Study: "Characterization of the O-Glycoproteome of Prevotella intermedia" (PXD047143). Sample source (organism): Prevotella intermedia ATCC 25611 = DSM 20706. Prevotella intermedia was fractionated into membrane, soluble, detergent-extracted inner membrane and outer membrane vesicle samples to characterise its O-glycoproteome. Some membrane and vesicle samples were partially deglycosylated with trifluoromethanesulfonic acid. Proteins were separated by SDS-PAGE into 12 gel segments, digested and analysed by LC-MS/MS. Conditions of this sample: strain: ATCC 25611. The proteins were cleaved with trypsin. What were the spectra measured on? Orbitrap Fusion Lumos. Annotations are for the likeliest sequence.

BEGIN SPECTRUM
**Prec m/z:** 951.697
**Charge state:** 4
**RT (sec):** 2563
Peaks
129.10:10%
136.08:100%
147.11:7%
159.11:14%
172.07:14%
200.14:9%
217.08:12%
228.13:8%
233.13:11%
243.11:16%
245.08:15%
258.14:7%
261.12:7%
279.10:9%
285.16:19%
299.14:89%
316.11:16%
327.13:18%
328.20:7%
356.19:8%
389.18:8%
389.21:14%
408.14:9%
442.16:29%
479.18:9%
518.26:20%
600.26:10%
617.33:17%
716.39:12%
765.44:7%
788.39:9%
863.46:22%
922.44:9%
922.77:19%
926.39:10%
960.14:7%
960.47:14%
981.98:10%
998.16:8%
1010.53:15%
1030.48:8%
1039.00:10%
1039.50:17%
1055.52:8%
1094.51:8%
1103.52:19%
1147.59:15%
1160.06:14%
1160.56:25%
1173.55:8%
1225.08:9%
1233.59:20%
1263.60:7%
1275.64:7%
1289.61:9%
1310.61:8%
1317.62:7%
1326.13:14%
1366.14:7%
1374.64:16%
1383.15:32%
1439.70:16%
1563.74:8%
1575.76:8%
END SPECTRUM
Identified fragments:
ion	m/z
y1 +K	147.11
y3 +NQ	389.21
y4 +E	518.26
y5 +V	617.33
y6 +V	716.39
y7 +F	863.46
y8 +F	1010.53
y9 +H	1147.59
y10 +Q	1275.64
y12 +HY	1575.76
y12^2	788.39
y16^2	981.98
y17^2 +N	1039.00
y18^2 +E	1103.52
y19^2 +I	1160.06
y20^2 +F	1233.59
y22^2 +GQ	1326.13
y23^2 +N	1383.15
y23^3	922.44
y24^2 +I	1439.70
y24^3	960.14
b2 +YY	327.13
b3 +D	442.16
b8	926.39
y1-18	129.10
y2-17	258.14
y17-17^2	1030.48
y18-18^2	1094.51
y20-17^2	1225.08
y22-17^2	1317.62
y23-17^2	1374.64
a2	299.14
int GN	172.07
int NL-28	200.14
int DE-28	217.08
int NL	228.13
int NQ	243.11
int DE	245.08
int YD	279.10
int GNL	285.16
int DEA	316.11
int AGNL	356.19
int YDE	408.14
int YDEA	479.18
imm. Y	136.08
y23^3+i	922.77
y24^3+i	960.47
y17^2+i	1039.50
y19^2+i	1160.56
Best hit: YYDEAGNLINGQFIENGKSDHYQHFFVVENQK
Estimated probability: 99%
Modifications: none
Molecular formula: C172H243N45O54
Precursor neutral mass: 3802.759 Da
Order taken from the database: E4-L8, G11-Q12, G17-D20, H21-Y22, N30-Q31